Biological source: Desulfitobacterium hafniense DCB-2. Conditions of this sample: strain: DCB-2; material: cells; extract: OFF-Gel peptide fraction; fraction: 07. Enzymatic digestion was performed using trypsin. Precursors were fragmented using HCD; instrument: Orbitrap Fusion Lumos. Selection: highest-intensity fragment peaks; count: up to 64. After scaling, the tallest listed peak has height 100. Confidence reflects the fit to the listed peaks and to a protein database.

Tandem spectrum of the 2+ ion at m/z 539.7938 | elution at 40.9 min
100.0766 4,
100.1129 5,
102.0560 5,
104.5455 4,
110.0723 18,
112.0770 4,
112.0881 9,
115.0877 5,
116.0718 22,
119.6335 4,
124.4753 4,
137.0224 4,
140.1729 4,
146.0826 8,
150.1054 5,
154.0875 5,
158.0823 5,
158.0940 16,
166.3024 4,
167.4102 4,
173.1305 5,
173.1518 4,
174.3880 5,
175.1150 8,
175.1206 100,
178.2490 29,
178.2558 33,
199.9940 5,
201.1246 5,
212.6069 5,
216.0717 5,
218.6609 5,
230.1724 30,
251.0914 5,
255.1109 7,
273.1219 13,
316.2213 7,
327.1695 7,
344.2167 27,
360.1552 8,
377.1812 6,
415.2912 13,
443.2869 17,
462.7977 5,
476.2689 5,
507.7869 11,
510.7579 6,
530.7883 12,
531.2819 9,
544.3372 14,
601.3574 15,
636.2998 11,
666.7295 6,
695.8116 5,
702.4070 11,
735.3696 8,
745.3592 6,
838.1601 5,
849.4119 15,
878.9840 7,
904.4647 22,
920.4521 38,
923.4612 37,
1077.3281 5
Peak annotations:
y1 175.1206
y3 377.1812
y6 636.2998
y7 735.3696
b1 344.2167
b2 443.2869
b3 544.3372
b4 601.3574
b5 702.4070
b7 904.4647
y1-NH3 158.0940
y2-NH3 273.1219
y3-NH3 360.1552
a1 316.2213
a2 415.2912
prec-H2O++ 530.7883
prec-NH3++ 531.2819
internal VT-CO 173.1305
internal VT 201.1246
Imm-R-NH3 112.0881
tag ion 230.1724
Best match: (tmt)-NVTGTSDR
Posterior probability: 99%
Alternatives: none close
Chemical formula: C40[13C]4H76N13[15N]O17
Theoretical neutral mass: 1077.5617 Da
Precursor error: +10.5 ppm
Backbone bonds with an ion: 6 of 7
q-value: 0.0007
Specificity: one end was not made by the enzyme
Residues the ladder does not order: S6-D7